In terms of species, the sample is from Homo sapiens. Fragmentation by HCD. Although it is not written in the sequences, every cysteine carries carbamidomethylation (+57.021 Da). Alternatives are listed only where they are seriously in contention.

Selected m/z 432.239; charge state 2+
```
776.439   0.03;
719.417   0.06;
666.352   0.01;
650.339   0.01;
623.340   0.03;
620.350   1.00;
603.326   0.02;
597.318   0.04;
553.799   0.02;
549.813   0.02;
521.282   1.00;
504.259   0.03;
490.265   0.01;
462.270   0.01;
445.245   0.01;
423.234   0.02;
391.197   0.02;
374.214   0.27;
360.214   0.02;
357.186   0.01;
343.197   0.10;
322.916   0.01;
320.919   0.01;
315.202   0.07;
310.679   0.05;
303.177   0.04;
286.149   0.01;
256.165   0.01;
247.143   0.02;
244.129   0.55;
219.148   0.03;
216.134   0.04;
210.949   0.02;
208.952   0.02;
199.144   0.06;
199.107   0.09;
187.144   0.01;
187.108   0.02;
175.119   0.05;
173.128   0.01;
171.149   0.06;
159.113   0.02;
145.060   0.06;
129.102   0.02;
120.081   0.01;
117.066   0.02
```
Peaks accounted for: [(175.119, "y1"), (303.177, "y2"), (374.214, "y3"), (521.282, "y4"), (620.350, "y5"), (310.679, "y5++"), (719.417, "y6"), (360.214, "y6++"), (776.439, "y7"), (145.060, "b2"), (244.129, "b3"), (343.197, "b4"), (490.265, "b5"), (286.149, "y2-NH3"), (357.186, "y3-NH3"), (504.259, "y4-NH3"), (603.326, "y5-NH3"), (117.066, "a2"), (216.134, "a3"), (315.202, "a4"), (462.270, "a5"), (423.234, "precursor-H2O++"), (171.149, "internal VV-CO"), (199.144, "internal VV"), (219.148, "internal VF-CO"), (247.143, "internal VF"), (256.165, "internal GVV"), (120.081, "F immonium")]
Sequence: SGVVFAQR, 0.99
Modifications: none; Formula: C38H62N12O11; Bond coverage: 7 of 7; Stretches of unproven order: none